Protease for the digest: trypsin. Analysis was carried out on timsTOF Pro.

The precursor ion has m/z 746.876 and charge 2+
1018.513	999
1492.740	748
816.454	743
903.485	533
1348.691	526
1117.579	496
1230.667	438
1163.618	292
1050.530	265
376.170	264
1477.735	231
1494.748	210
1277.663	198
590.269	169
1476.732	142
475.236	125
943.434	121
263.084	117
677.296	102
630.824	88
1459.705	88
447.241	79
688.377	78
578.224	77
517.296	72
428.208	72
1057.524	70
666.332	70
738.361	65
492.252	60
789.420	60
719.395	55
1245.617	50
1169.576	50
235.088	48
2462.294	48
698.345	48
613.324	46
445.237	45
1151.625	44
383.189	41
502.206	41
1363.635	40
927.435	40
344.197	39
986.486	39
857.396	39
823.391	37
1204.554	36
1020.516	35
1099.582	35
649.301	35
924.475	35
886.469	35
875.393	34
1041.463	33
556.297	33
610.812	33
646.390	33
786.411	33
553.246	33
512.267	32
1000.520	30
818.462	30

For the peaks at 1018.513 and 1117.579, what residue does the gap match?
Gap: 99.066 | Match: valine (V) | Residue mass: 99.068

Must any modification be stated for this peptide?
No, none.

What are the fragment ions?
y10: 1018.513
precursor: 1492.740
y8: 816.454
y9: 903.485
y11: 1117.579
y12: 1230.667
b3: 376.170
b5: 590.269
b4: 475.236
b2: 263.084
b6: 677.296
a4: 447.241
precursor-NH3++: 738.361
y7: 719.395
a2: 235.088
internal MLV: 344.197
b8-H2O: 857.396
y11-H2O: 1099.582
a6: 649.301
y9-NH3: 886.469
b8: 875.393

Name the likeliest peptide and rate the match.
1. MMLVDSPTTTIAGR (firm)